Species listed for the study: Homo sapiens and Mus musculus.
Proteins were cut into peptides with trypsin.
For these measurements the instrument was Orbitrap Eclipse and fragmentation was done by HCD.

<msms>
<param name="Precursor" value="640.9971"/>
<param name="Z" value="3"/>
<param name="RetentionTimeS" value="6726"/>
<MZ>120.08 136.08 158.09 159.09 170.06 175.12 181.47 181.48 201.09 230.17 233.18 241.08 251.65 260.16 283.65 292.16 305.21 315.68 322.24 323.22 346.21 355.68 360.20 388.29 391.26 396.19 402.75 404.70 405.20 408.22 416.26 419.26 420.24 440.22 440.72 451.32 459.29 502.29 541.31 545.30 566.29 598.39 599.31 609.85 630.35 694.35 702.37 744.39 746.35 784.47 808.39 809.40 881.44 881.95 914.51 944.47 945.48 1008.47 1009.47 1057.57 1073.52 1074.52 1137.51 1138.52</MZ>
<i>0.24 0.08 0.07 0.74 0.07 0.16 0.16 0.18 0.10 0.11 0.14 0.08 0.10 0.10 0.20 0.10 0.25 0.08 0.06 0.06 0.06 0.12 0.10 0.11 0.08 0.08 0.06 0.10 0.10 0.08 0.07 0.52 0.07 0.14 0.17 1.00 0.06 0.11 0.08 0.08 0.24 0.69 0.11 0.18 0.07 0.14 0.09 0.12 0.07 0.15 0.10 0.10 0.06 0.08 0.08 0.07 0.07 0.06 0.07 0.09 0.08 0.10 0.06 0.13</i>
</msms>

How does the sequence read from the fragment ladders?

The precursor at m/z 640.9971, charge 3+, has a neutral mass of 1919.969 Da.

y ladder as read from the C-terminus, with water plus a proton (19.018) as the base:
y1 451.32: +432.30 = K(+304.21)
y2 598.39: +147.07 = F
y3 784.47: +186.08 = W
Beyond the last y ion, up to the whole peptide (MH+): 1136.51 = residues left unassigned

b series, N-terminal end first, starting from the mass of a proton (1.007):
b1 419.26: +418.25 = N with the terminal +304.21
b2 566.29: +147.03 = M(+15.99)
b3 694.35: +128.06 = Q
b4 808.39: +114.04 = N
b6 1008.47: +200.08 = perhaps A + E (order unknown)
b7 1137.51: +129.04 = E
Difference between MH+ less water and the last b ion: 765.46 = residues left unassigned

Putting the steps together: (+304.21)-NM(+15.99)QN[200.08 Da]EWFK(+304.21). This is not a full sequence.

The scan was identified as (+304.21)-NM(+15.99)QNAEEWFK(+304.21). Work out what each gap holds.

200.08 = AE (calculated 200.080)
Calculated mass 1919.970 Da; observed 1919.969 Da.

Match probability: 0.99
Peak assignments:
120.08  immonium F
159.09  immonium W
201.09  internal AE
305.21  whole tag
391.26  a1
419.26  b1
451.32  y1
502.29  b2-CH4SO
566.29  b2
598.39  y2
630.35  b3-CH4SO
694.35  b3
744.39  b4-CH4SO
784.47  y3
808.39  b4
809.40  b4 isotope
944.47  b6-CH4SO
945.48  b6-CH4SO isotope
1008.47  b6
1009.47  b6 isotope
1073.52  b7-CH4SO
1074.52  b7-CH4SO isotope
1137.51  b7